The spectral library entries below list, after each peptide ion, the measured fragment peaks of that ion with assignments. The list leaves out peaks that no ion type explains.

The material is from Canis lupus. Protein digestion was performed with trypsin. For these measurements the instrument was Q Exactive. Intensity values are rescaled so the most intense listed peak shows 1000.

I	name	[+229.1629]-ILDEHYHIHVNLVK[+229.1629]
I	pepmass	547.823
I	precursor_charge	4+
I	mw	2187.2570
102.055 ... 40 = E immonium | 110.071 ... 1000 = H immonium | 136.076 ... 239 = Y immonium | 209.140 ... 44 = int(HV-CO) | 223.155 ... 36 = int(HI-CO)
230.170 ... 471 = whole tag | 237.135 ... 40 = int(HV) | 251.150 ... 33 = int(HI) | 273.135 ... 25 = int(HY-CO) | 301.130 ... 42 = int(HY)
315.260 ... 37 = a(1) | 343.254 ... 76 = b(1) | 376.276 ... 446 = y(1) | 419.238 ... 71 = b(5)²⁺ | 456.339 ... 27 = b(2)
463.249 ... 28 = b(9)³⁺ | 475.345 ... 170 = y(2) | 534.281 ... 49 = b(11)³⁺ | 569.298 ... 134 = b(7)²⁺ | 571.365 ... 156 = b(3)
588.429 ... 58 = y(3) | 625.840 ... 68 = b(8)²⁺ | 672.413 ... 35 = a(4) | 676.401 ... 27 = y(9)²⁺ | 694.368 ... 54 = b(9)²⁺
700.408 ... 91 = b(4) | 702.474 ... 85 = y(4) | 837.466 ... 39 = b(5) | 1000.529 ... 52 = b(6)
Confidence: very strong, 99%

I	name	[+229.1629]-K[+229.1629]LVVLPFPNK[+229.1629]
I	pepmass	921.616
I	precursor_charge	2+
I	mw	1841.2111
120.081 ... 27 = F immonium | 230.170 ... 1000 = whole tag | 376.276 ... 301 = y(1) | 506.371 ... 100 = b(5)²⁺ | 554.898 ... 33 = b(6)²⁺
559.432 ... 82 = a(1) | 628.431 ... 43 = b(7)²⁺ | 672.517 ... 61 = a(2) | 700.512 ... 248 = b(2) | 734.441 ... 77 = y(4)
771.586 ... 65 = a(3) | 799.580 ... 368 = b(3) | 831.492 ... 544 = y(5) | 870.653 ... 73 = a(4) | 898.649 ... 494 = b(4)
913.100 ... 78 = precursor-NH3²⁺ | 944.578 ... 137 = y(6) | 983.733 ... 52 = a(5) | 1011.733 ... 492 = b(5) | 1043.644 ... 81 = y(7)
1142.710 ... 61 = y(8)
Confidence: very strong, 99%

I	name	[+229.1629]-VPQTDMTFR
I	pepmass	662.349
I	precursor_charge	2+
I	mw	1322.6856
101.071 ... 33 = Q immonium | 104.053 ... 37 = M immonium | 112.087 ... 34 = R-NH3 immonium | 120.081 ... 111 = F immonium | 158.093 ... 66 = y(1)-NH3
175.119 ... 292 = y(1) | 198.124 ... 23 = int(PQ-CO) | 226.119 ... 73 = int(PQ) | 230.170 ... 1000 = whole tag | 301.244 ... 358 = a(1)
305.161 ... 52 = y(2)-NH3 | 322.188 ... 31 = y(2) | 327.164 ... 28 = int(PQT) | 329.239 ... 382 = b(1) | 423.234 ... 17 = y(3)
442.193 ... 61 = int(PQTD) | 498.233 ... 23 = y(8)²⁺ | 554.275 ... 210 = y(4) | 554.350 ... 19 = b(3) | 901.460 ... 21 = b(6)
978.433 ... 26 = y(8)-NH3 | 995.462 ... 406 = y(8) | 1002.516 ... 24 = b(7)
Confidence: very strong, 99%

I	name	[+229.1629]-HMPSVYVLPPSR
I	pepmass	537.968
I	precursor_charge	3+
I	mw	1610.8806
104.053 ... 74 = M immonium | 110.071 ... 56 = H immonium | 112.087 ... 38 = R-NH3 immonium | 136.076 ... 945 = Y immonium | 157.097 ... 53 = int(PS-CO)
167.081 ... 78 = int(PS-H2O) | 175.119 ... 178 = y(1) | 183.149 ... 41 = int(LP-CO) | 185.092 ... 86 = int(PS) | 211.144 ... 41 = int(LP)
228.632 ... 207 = y(4)²⁺ | 230.170 ... 213 = whole tag | 235.144 ... 169 = int(VY-CO) | 249.638 ... 61 = b(2)²⁺ | 263.139 ... 107 = int(VY)
266.150 ... 42 = int(PSV-H2O) | 284.163 ... 30 = int(PSV) | 298.165 ... 49 = b(3)²⁺ | 332.676 ... 412 = b(4)-H2O²⁺ | 339.235 ... 66 = a(1)
341.682 ... 300 = b(4)²⁺ | 359.204 ... 232 = y(3) | 367.229 ... 447 = b(1) | 382.210 ... 214 = b(5)-H2O²⁺ | 391.215 ... 211 = b(5)²⁺
438.246 ... 73 = y(4)-H2O | 439.230 ... 246 = y(4)-NH3 | 456.257 ... 1000 = y(4) | 470.275 ... 49 = a(2) | 472.747 ... 100 = b(6)²⁺
498.270 ... 536 = b(2) | 551.328 ... 29 = y(5)-H2O | 569.341 ... 389 = y(5) | 654.358 ... 36 = a(4) | 664.344 ... 134 = b(4)-H2O
668.409 ... 259 = y(6) | 682.355 ... 197 = b(4) | 753.428 ... 129 = a(5) | 763.414 ... 36 = b(5)-H2O | 781.423 ... 309 = b(5)
831.473 ... 209 = y(7) | 944.488 ... 162 = b(6) | 1017.576 ... 29 = y(9) | 1043.556 ... 47 = b(7)
Confidence: very strong, 99%

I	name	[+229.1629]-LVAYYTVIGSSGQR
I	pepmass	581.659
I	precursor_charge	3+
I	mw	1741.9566
101.071 ... 83 = Q immonium | 136.076 ... 1000 = Y immonium | 158.093 ... 52 = y(1)-NH3 | 173.129 ... 86 = int(TV-CO) | 175.119 ... 166 = y(1)
186.087 ... 39 = int(GQ) | 201.123 ... 51 = int(TV) | 230.170 ... 251 = whole tag | 286.151 ... 38 = y(2)-NH3 | 315.260 ... 59 = a(1)
343.172 ... 37 = y(3)-NH3 | 343.254 ... 161 = b(1) | 360.199 ... 54 = y(3) | 442.323 ... 195 = b(2) | 447.230 ... 65 = y(4)
513.360 ... 471 = b(3) | 534.263 ... 134 = y(5) | 573.274 ... 52 = y(6)-H2O | 574.259 ... 48 = y(6)-NH3 | 591.285 ... 734 = y(6)
648.429 ... 78 = a(4) | 676.424 ... 557 = b(4) | 704.369 ... 457 = y(7) | 803.438 ... 98 = y(8) | 811.491 ... 37 = a(5)
839.487 ... 206 = b(5) | 904.484 ... 48 = y(9) | 922.524 ... 282 = b(6)-H2O | 940.536 ... 168 = b(6) | 1021.587 ... 42 = b(7)-H2O
Confidence: very strong, 99%

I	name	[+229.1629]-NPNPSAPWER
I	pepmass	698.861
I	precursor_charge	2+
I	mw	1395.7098
112.087 ... 83 = R-NH3 immonium | 175.119 ... 650 = y(1) | 230.170 ... 1000 = whole tag | 316.218 ... 367 = a(1) | 344.213 ... 1000 = b(1)
413.180 ... 95 = int(PWE) | 555.309 ... 218 = b(3) | 570.266 ... 238 = y(4)-NH3 | 587.291 ... 174 = y(4) | 690.351 ... 205 = precursor-NH3²⁺
739.391 ... 105 = b(5) | 782.438 ... 75 = a(6) | 810.429 ... 264 = b(6) | 842.416 ... 310 = y(7) | 1053.510 ... 665 = y(9)
1222.599 ... 72 = b(9)
Confidence: very strong, 99%